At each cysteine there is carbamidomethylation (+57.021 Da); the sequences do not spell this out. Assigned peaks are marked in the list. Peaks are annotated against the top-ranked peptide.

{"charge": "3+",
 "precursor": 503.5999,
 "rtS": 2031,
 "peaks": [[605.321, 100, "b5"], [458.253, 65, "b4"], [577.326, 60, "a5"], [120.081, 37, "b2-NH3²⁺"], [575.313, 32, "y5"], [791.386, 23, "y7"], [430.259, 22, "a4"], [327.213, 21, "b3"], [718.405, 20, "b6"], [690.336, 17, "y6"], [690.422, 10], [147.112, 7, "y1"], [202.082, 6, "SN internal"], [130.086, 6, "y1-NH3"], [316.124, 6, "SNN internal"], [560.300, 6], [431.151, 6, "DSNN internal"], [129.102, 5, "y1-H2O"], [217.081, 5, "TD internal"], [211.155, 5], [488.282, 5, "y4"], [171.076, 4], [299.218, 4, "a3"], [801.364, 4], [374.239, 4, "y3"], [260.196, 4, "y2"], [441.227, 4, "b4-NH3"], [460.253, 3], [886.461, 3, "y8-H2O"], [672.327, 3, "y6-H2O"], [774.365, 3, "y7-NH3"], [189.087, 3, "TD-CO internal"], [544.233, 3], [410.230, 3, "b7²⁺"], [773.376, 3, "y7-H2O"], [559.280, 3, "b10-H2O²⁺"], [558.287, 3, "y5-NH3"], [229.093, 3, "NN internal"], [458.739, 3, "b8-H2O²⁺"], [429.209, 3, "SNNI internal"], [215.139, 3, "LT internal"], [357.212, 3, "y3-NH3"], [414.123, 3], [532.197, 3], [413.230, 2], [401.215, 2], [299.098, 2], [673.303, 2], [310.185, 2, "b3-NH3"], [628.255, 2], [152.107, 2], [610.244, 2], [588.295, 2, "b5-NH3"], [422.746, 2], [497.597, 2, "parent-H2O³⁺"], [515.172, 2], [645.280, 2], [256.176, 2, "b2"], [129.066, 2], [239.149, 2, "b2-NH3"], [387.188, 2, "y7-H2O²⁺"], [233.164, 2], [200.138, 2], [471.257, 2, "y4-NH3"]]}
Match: RVAMFLTDSNNIK (0.99)
Molecular formula: C65H109N19O20S
Theoretical neutral mass: 1507.7817 Da
Precursor mass error: -2.5 ppm
Backbone bonds with an ion: 11 of 12
Protein: Lysine--tRNA ligase (KARS1, Q15046)
Residues: 553-565
Species: Homo sapiens
Residues whose order the peaks leave open: R1-V2

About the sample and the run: Organism of origin: Homo sapiens. Fragmented using HCD.